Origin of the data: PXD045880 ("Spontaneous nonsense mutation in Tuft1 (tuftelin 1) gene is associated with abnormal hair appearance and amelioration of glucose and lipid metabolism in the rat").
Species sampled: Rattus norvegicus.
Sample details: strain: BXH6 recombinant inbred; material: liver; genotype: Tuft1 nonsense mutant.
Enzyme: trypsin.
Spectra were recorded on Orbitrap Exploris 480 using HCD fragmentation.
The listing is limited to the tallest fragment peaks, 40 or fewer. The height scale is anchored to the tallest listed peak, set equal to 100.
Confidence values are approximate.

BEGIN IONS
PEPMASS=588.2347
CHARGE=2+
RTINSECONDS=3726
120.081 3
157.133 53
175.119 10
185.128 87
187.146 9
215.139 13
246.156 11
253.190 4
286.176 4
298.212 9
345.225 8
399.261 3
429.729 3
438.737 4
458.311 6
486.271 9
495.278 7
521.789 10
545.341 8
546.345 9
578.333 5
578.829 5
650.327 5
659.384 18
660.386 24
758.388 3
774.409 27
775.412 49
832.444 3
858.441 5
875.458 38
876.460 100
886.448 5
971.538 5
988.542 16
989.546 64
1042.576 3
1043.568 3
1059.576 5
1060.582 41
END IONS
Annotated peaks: y1 at 175.12, y5 at 650.33, imm(F) at 120.08
Rank 1: C[Methylthio]DNFTTSWR
Probability: 0.90
Not ruled out: none close
Calculated mass: 1174.4536 Da | Precursor mass error: +1.1 ppm | Bond coverage: 2 of 8 | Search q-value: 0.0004 | Source protein: Plectin (Plec, P30427) | Protein's organism: Rattus norvegicus
Probable co-eluting peptide: IALTDNSLVAR (2+), giving b2 at 185.13, y2 at 246.16, b3 at 298.21, y3 at 345.23, b4 at 399.26, y4 at 458.31, y5 at 545.34, y6 at 659.38, y7 at 774.41, y8 at 875.46, y9 at 988.54, y10 at 1059.58